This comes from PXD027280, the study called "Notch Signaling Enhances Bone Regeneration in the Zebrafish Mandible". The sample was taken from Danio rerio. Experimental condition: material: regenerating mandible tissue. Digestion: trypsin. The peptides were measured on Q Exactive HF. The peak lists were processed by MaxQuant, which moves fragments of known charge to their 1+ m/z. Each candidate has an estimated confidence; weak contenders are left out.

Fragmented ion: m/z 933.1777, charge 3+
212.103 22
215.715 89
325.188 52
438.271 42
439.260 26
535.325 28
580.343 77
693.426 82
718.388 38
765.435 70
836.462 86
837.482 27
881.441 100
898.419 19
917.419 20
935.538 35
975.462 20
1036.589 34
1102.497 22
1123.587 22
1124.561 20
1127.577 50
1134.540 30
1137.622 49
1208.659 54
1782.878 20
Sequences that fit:
* AALPNLLPILDSNQEATTVAMVQFIK (confidence 90%)
Molecular formula: C126H209N31O38S
Monoisotopic mass: 2796.5096 Da
Error: +0.6 ppm
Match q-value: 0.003
Protein match: Integrin alpha-6b precursor (itga6b, Q5BLF7)
Location: 603-628
Organism: Danio rerio
Measured neutral mass: 2796.511 Da
Termini: one end was not made by the enzyme
Peak assignments: 535.325: y(4) | 765.435: y(6) +MV | 836.462: y(7) +A | 935.538: y(8) +V | 1036.589: y(9) +T | 1137.622: y(10) +T | 1208.659: y(11) +A | 580.343: b(6) | 693.426: b(7) +L | 212.103: internal PN | 325.188: internal LPN | 438.271: internal LPNL